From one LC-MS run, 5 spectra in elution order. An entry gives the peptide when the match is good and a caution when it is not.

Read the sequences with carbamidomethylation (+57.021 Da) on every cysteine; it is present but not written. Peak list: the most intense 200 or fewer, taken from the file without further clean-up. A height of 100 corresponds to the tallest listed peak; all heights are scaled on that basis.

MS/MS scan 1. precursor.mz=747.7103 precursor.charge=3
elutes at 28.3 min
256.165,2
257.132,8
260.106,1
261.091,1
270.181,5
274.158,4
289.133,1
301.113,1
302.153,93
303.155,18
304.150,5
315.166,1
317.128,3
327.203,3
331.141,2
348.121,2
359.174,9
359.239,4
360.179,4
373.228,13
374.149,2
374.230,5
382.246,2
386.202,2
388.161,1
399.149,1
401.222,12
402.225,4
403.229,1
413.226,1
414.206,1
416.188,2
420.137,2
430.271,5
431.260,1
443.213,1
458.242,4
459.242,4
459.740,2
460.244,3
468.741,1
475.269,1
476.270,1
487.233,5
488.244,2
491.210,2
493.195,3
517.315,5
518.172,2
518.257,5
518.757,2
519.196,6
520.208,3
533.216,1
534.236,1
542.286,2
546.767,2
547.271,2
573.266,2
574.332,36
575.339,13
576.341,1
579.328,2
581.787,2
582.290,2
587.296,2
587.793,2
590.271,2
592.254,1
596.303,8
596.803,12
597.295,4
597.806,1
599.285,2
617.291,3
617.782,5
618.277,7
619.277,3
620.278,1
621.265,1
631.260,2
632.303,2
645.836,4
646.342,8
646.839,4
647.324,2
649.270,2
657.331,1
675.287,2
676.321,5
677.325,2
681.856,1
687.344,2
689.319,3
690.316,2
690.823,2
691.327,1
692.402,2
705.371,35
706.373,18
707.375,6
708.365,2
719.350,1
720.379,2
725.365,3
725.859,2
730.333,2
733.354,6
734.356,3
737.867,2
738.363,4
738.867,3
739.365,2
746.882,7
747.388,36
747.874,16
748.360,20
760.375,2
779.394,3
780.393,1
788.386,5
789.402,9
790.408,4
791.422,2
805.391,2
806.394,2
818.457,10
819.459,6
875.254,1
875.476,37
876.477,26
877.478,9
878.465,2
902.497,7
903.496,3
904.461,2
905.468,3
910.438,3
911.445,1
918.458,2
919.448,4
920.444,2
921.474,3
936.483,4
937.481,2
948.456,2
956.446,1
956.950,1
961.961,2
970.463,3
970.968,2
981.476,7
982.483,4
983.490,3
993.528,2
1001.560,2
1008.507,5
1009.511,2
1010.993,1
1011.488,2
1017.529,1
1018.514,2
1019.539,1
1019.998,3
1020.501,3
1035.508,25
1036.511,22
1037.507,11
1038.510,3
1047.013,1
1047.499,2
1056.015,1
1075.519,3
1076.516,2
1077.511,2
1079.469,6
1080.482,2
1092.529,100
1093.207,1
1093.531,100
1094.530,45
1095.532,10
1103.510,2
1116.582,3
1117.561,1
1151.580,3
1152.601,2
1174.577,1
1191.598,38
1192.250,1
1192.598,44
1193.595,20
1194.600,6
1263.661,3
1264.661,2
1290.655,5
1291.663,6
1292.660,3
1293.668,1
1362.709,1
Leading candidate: QLSHILEDPEASSNDRFVAL 0.55
Explained peaks:
b8 2+: 468.741
b10-NH3 2+: 573.266
b5: 579.328
b10 2+: 581.787
b10 2+ isotope: 582.290
b6: 692.402
y8-NH3: 904.461
b8-H2O: 918.458
b8-NH3: 919.448
b8-NH3 isotope: 920.444
y8: 921.474
b8: 936.483
b8 isotope: 937.481
y17-NH3 2+: 948.456
b17-NH3 2+: 961.961
b17 2+: 970.463
b17 2+ isotope: 970.968
y9: 1008.507
y9 isotope: 1009.511
b18-H2O 2+: 1010.993
b18-NH3 2+: 1011.488
b18 2+: 1019.998
b18 2+ isotope: 1020.501
b19-NH3 2+: 1047.013

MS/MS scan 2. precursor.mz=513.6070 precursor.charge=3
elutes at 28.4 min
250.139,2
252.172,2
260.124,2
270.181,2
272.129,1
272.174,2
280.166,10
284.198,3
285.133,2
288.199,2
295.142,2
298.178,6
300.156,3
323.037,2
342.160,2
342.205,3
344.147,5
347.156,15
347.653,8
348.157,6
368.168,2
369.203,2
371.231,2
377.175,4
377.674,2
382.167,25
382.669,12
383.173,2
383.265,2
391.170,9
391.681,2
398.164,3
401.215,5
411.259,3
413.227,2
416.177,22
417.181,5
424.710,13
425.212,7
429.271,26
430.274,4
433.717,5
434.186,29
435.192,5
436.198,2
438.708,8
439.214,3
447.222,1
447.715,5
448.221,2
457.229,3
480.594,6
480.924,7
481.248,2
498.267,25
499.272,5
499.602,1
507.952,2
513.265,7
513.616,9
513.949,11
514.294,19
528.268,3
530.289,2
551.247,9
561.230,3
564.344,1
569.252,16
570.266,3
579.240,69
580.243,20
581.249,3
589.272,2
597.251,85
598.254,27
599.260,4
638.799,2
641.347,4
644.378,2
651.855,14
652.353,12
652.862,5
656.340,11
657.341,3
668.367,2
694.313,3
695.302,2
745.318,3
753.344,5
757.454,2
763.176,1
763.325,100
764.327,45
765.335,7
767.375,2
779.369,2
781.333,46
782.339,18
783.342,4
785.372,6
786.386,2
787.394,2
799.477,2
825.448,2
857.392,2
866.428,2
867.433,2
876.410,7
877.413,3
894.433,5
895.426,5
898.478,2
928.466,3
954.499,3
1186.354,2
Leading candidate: ALDVELLESAPPER 0.75
Explained peaks:
b3: 300.156
y3: 401.215
y4-NH3: 481.248
y4: 498.267
y4 isotope: 499.272
b5: 528.268
b6: 641.347
y6: 656.340
y6 isotope: 657.341
y7-H2O: 767.375
y7: 785.372
y8: 898.478

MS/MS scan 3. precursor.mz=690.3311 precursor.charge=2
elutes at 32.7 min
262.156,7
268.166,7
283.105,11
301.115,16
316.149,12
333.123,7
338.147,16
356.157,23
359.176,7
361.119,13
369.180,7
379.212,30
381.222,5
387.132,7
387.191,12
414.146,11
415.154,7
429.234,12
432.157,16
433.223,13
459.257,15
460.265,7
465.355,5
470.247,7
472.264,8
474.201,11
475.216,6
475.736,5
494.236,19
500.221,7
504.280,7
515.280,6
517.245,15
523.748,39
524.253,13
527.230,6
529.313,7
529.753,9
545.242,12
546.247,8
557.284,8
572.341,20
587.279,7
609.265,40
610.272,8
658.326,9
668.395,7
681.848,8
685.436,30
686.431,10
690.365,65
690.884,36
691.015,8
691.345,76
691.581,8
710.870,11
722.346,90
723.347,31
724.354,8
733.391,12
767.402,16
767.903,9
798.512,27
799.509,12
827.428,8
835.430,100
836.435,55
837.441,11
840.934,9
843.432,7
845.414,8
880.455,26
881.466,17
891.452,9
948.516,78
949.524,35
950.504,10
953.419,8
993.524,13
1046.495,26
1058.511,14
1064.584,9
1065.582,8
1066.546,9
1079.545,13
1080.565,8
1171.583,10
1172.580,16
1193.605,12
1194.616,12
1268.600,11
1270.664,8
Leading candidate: AN(deam)GGMLLIDDFGR 0.90
Protein match: ATPase AAA-type core domain-containing protein (MXAN_2986, Q1D828)
Protein's organism: Myxococcus xanthus
Residues whose order the peaks leave open: A1-N2, F11-R13
Explained peaks:
b4-H2O: 283.105
b4: 301.115
int GGML: 359.176
int N(deam)GGM: 361.119
y3: 379.212
b5-H2O: 414.146
b5: 432.157
y4: 494.236
a6: 517.245
b6-H2O: 527.230
b6: 545.242
b6 isotope: 546.247
y5: 609.265
y5 isotope: 610.272
b7: 658.326
y6: 722.346
y6 isotope: 723.347
y6 2nd isotope: 724.354
y7: 835.430
y7 isotope: 836.435
y7 2nd isotope: 837.441
y8: 948.516
y8 isotope: 949.524
y9: 1079.545
y11: 1193.605
y11 isotope: 1194.616

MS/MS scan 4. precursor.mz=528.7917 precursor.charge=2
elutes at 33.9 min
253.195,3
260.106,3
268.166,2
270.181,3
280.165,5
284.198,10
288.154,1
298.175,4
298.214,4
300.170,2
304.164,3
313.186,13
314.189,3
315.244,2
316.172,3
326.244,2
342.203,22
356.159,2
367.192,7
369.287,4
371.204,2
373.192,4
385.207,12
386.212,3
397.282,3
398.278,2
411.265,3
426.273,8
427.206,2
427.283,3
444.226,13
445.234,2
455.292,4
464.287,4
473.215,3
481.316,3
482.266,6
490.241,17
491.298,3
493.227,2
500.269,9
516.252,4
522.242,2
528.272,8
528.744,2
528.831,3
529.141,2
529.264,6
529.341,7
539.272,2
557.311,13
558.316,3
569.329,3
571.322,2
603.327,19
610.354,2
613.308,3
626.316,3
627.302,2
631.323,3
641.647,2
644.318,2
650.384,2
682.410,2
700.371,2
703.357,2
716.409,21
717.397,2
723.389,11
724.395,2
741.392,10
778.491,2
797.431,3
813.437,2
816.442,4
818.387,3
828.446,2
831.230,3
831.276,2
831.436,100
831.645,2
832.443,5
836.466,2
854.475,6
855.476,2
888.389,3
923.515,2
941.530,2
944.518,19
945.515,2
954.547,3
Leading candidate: IAIQMPSLSP 0.99
Protein match: Acetyltransferase component of pyruvate dehydrogenase complex (pdhC, Q1D8Y6)
Protein's organism: Myxococcus xanthus
Residues whose order the peaks leave open: I1-I3, P6-S7
Explained peaks:
int SLS: 288.154
y3-H2O: 298.175
b3: 298.214
int AIQ: 313.186
int AIQ isotope: 314.189
int IQM: 373.192
y4-H2O: 385.207
y4-H2O isotope: 386.212
a4: 398.278
b4: 426.273
int AIQM: 444.226
y5-H2O: 482.266
y5: 500.269
b5: 557.311
b5 isotope: 558.316
y6-H2O: 613.308
y6: 631.323
b7-H2O: 723.389
b7-H2O isotope: 724.395
b7: 741.392
b8-H2O: 836.466
b8: 854.475
b8 isotope: 855.476
b9-H2O: 923.515
b9: 941.530

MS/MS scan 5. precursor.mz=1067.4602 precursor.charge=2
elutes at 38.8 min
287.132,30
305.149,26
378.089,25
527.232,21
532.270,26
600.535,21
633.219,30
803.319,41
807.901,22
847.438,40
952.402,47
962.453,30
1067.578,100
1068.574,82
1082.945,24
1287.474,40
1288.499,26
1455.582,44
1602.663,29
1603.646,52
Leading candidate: TGDDDFGLMGYDPAFLNTAN 0.80
Explained peaks:
y3-H2O: 287.132
y3: 305.149
y5: 532.270
b6-H2O: 633.219
b8-H2O: 803.319
y8: 847.438
y9: 962.453
b12: 1287.474
b14: 1455.582
b15: 1602.663

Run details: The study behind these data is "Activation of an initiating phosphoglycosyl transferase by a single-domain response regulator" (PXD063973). Species sampled: Myxococcus xanthus DK 1622. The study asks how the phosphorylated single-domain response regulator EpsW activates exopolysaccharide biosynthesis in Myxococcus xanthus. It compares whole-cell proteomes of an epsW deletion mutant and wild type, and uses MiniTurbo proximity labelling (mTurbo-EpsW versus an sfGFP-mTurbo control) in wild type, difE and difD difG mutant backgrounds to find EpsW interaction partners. The sample: strain: DK1622 background; material: cells. Protease used: trypsin. The mass spectrometer used was Orbitrap Exploris 480, with HCD as the fragmentation method.